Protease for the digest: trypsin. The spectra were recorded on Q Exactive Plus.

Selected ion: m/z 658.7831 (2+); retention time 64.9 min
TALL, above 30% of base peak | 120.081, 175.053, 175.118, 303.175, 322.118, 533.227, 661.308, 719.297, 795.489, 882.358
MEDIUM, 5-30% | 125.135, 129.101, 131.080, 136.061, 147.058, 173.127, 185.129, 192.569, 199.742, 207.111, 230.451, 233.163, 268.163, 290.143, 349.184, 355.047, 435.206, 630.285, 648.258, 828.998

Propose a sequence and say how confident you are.
[+43.0058]-MFLYADNEDR (90%)

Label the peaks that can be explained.
175.12 y1; 290.14 y2; 533.23 y4; 648.26 y5; 719.30 y6; 882.36 y7; 175.05 b1; 322.12 b2; 435.21 b3; 147.06 a1; 120.08 immonium F